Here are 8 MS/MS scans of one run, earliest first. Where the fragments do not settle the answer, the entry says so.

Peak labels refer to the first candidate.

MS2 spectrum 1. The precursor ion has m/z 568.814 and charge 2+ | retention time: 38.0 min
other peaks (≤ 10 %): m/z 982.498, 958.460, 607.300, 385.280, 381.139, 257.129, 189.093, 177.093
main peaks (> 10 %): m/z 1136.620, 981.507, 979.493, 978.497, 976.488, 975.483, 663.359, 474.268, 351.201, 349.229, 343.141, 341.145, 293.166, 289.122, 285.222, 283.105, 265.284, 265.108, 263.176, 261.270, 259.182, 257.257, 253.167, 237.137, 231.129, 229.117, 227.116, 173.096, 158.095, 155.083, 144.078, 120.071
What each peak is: no assignments
Best candidate: no confident match

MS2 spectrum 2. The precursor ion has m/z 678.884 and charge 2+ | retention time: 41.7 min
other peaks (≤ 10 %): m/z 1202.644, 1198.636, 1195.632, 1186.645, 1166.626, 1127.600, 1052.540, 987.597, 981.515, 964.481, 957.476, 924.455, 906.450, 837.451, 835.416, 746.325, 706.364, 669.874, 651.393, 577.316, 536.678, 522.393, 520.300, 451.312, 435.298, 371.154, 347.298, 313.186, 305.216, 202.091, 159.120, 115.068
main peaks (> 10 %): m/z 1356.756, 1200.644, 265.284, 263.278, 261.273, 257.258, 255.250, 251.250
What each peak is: y1 451.312; y3 651.393; y5 837.451; y7 981.515; b3 520.300; b4 577.316; b5 706.364; b6 835.416; b7 906.450; y7-NH3 964.481; p-H2O^2 669.874; p 1356.756
Best candidate: (+304.21)-AGSGEEAK(+304.21) (75%); another sequence or form (25%)

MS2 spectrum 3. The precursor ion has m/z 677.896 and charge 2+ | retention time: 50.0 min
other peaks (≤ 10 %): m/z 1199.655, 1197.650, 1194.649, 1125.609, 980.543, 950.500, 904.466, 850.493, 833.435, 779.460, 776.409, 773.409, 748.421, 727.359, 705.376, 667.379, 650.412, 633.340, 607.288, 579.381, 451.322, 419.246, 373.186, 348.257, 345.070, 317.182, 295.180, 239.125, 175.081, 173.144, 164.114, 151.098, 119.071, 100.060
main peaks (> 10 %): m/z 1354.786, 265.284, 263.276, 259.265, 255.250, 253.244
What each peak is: y1 451.322; y3 579.381; y4 650.412; y5 779.460; y6 850.493; b4 705.376; b5 776.409; b6 833.435; b7 904.466; a1 348.257; a5 748.421; p 1354.786
Best candidate: (+304.21)-AEAEAGAK(+304.21) (90%)
Chemical formula: C46[13C]14H101N11[15N]4O19
Specificity: one end was not made by the enzyme

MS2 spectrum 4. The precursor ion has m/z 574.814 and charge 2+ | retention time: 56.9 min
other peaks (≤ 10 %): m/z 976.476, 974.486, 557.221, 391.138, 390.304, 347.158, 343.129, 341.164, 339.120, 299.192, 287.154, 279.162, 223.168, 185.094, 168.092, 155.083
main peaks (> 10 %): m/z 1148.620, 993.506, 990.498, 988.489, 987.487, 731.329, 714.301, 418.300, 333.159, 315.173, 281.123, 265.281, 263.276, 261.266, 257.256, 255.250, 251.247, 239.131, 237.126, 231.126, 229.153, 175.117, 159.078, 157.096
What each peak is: y1 175.117; y7 731.329; b1 418.300; y7-NH3 714.301; a1 390.304; p 1148.620
Best candidate: (+304.21)-LPSAGEDR (30%); another sequence or form (70%)

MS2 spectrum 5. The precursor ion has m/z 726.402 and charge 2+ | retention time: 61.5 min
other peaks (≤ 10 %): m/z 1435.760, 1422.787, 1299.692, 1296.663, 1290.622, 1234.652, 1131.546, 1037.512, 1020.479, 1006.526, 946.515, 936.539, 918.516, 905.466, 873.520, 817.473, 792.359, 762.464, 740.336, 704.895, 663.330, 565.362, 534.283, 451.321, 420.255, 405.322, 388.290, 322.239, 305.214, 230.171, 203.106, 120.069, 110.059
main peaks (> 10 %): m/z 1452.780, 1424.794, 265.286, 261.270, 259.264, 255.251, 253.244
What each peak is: y1 451.321; y2 565.362; y5 918.516; b2 534.283; b3 663.330; tag ion 305.214
Best candidate: (+304.21)-NDEE(-18.01)LNK(+304.21) (30%); another sequence or form (70%)

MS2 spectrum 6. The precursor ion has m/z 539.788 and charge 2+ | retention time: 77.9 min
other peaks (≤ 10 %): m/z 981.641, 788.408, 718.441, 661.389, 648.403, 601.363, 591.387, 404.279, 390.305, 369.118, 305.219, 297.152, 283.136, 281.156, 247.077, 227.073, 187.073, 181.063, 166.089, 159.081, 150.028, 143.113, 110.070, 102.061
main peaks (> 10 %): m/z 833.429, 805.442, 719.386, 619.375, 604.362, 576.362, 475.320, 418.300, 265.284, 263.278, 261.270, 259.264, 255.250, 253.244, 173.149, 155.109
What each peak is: b1 418.300; b2 475.320; b3 604.362; b4 719.386; b5 833.429; a1 390.305; a3 576.362; a5 805.442
Best candidate: (+304.21)-LGEDNIN (90%)
Chemical formula: C39[13C]7H76N10[15N]2O17
From protein: Serine protease 1 (PRSS1, P00760)
Taxon: Bos taurus
Specificity: one end was not made by the enzyme

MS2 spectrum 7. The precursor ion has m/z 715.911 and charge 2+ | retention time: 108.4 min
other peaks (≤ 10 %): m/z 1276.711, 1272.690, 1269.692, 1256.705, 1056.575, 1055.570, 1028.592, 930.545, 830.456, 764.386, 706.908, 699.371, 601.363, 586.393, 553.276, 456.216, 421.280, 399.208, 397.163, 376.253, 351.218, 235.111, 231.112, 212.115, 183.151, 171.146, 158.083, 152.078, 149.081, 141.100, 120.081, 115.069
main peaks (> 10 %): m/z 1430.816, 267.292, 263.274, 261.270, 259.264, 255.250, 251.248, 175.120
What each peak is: y1 175.120; y5 601.363; y9 1055.570; b1 376.253; b3 586.393; b5 830.456; b7 1028.592; b9 1256.705; y6-NH3 699.371; p-H2O^2 706.908; p 1430.816
Best candidate: (+304.21)-APLEDVVIDR (70%); another sequence or form (30%)

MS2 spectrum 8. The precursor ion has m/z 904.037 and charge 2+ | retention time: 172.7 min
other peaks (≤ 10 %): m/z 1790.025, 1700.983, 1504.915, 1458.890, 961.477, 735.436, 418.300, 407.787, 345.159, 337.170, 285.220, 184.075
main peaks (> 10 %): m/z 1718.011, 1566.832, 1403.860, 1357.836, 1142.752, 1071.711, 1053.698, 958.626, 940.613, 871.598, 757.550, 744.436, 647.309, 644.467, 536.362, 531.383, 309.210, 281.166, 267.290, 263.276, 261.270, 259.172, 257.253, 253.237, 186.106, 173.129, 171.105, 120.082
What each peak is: b1 418.300; b2 531.383; b3 644.467; b4 757.550; b6 871.598; b7 958.626; b8 1071.711; b9 1142.752; b11 1403.860; b12 1504.915; b14 1718.011; y6-H2O 647.309; b7-H2O 940.613; b8-H2O 1053.698; b14-NH3 1700.983; F immonium 120.082
Best candidate: (+304.21)-ILIIGGSIANFTNVA (99%)
Chemical formula: C77[13C]7H140N18[15N]2O23
Specificity: one end was not made by the enzyme

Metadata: The sample was obtained from Cricetulus griseus. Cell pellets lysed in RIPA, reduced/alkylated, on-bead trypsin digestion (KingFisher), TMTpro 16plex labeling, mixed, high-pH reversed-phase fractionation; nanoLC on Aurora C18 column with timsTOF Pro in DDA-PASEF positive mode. Cleaved with trypsin. The instrument was timsTOF Pro.